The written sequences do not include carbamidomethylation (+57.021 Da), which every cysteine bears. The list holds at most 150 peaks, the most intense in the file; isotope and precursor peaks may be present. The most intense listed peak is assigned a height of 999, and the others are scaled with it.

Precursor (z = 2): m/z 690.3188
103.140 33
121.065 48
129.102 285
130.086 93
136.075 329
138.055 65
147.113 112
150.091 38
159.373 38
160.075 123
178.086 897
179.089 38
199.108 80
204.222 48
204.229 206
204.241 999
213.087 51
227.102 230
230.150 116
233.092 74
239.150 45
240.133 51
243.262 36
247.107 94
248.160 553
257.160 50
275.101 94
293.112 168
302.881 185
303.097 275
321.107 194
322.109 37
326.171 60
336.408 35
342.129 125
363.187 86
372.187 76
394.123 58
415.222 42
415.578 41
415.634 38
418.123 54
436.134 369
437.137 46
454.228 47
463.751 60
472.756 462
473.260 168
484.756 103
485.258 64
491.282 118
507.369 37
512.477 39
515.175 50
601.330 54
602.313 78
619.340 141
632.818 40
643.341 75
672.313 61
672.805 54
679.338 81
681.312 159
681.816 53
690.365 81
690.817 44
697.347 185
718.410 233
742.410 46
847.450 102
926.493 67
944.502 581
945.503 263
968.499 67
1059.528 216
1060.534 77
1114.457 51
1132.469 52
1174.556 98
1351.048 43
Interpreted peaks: 129.102 y1-H2O, 130.086 y1-NH3, 136.075 imm Y, 147.113 y1, 178.086 a1, 179.089 a1 isotope, 199.108 int(PE-CO), 213.087 int(DP), 227.102 int(PE), 230.150 y2-H2O, 248.160 y2, 257.160 int(QK), 293.112 a2, 303.097 b2-H2O, 321.107 b2, 322.109 b2 isotope, 326.171 int(PEV), 342.129 int(DPE), 363.187 y3, 372.187 int(QKD), 415.222 y7-H2O 2+, 418.123 b3-H2O, 436.134 b3, 437.137 b3 isotope, 454.228 int(PEVQ), 463.751 y8-H2O 2+, 472.756 y8 2+, 473.260 y8 2+ isotope, 491.282 y4, 515.175 b4-H2O, 601.330 y5-H2O, 602.313 y5-NH3, 619.340 y5, 681.312 precursor-H2O 2+, 681.816 precursor-H2O 2+ isotope, 697.347 int(PEVQKD), 718.410 y6, 847.450 y7, 926.493 y8-H2O, 944.502 y8, 945.503 y8 isotope, 1059.528 y9, 1060.534 y9 isotope, 1114.457 b9-H2O, 1132.469 b9, 1174.556 y10
Match: (+42.01)-YDDPEVQKDTK
Probability correct: 90%
Chemical formula: C59H90N14O24
Calculated mass: 1378.6252 Da
Explained intensity: 71%
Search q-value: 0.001
From protein: Stress-70 protein, mitochondrial (Hspa9, P38647)
Residues: 128-138
Measured neutral mass: 1378.623 Da
Order not shown by the fragments: none

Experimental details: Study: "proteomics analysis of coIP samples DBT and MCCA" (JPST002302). Sample source (organism): Mus musculus. Recorded for this sample: treatment: anti-MCCA antibody pull-down. The sample was digested using trypsin. Spectra from Q Exactive, fragmentation method HCD.